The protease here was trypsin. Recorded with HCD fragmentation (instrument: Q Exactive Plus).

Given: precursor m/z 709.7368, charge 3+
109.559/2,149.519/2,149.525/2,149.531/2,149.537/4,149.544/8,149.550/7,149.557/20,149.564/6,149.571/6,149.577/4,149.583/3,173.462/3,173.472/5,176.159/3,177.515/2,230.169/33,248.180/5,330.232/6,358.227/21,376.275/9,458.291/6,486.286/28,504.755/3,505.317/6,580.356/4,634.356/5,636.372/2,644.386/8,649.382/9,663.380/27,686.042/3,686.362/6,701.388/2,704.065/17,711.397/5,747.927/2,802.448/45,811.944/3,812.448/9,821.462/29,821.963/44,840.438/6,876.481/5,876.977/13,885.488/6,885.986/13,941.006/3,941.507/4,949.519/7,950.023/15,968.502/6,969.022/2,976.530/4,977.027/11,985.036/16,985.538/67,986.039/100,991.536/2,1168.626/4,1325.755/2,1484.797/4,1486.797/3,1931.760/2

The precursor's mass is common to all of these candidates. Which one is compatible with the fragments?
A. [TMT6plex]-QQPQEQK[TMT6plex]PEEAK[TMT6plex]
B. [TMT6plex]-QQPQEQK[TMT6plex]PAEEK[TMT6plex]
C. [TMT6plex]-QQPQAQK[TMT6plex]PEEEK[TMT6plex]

B fits best. Matching b and y ions: 14 for A, 16 for B and 10 for C.

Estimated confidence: firm
Annotation:
* 230.169 = intact tag
* 330.232 = a1
* 358.227 = b1
* 376.275 = y1
* 458.291 = a2
* 486.286 = b2
* 505.317 = y2
* 580.356 = y6 2+
* 634.356 = y3
* 644.386 = y7 2+
* 663.380 = b7 2+
* 704.065 = precursor-NH3 3+
* 711.397 = b4
* 802.448 = y5
* 811.944 = b10 2+
* 812.448 = a5
* 821.462 = y10 2+
* 821.963 = y10 2+ isotope
* 840.438 = b5
* 876.977 = y11-NH3 2+
* 885.488 = y11 2+
* 968.502 = b6
* 1325.755 = b7